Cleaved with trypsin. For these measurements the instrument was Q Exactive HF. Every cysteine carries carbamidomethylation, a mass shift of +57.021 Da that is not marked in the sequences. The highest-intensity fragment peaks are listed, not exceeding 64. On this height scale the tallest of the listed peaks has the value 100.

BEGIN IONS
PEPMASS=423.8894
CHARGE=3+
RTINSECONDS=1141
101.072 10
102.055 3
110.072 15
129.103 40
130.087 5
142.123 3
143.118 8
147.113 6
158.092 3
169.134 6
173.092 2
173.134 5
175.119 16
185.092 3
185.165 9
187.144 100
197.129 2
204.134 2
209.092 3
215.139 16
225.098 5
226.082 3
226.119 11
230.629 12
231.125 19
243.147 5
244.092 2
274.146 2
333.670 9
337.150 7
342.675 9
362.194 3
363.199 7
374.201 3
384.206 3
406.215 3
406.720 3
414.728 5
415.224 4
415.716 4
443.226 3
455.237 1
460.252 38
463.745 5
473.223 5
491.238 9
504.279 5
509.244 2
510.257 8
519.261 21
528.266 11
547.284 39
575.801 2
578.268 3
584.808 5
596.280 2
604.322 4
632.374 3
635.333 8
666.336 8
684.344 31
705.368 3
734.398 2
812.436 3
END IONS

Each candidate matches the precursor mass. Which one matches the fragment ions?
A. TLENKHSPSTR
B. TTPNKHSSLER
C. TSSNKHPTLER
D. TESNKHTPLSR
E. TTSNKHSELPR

A, namely TLENKHSPSTR.

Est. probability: 0.99
Matched peaks: 102.06 -> Imm-E | 110.07 -> Imm-H | 158.09 -> y1-17 | 175.12 -> y1 | 185.09 -> internal SP | 187.14 -> a2 | 197.13 -> b2-18 | 215.14 -> b2 | 225.10 -> internal HS | 226.08 -> internal EN-18 | 230.63 -> y4^2 | 243.15 -> internal NK | 244.09 -> internal EN | 274.15 -> y5^2 | 333.67 -> y6-18^2 | 342.68 -> y6^2 | 362.19 -> b6^2 | 363.20 -> y3 | 406.72 -> y7^2 | 443.23 -> y4-17 | 460.25 -> y4 | 463.75 -> y8^2 | 509.24 -> internal ENKH | 519.26 -> y9-18^2 | 528.27 -> y9^2 | 547.28 -> y5 | 575.80 -> y10-18^2 | 584.81 -> y10^2 | 635.33 -> parent^2 | 666.34 -> y6-18 | 684.34 -> y6 | 705.37 -> b6-18 | 812.44 -> y7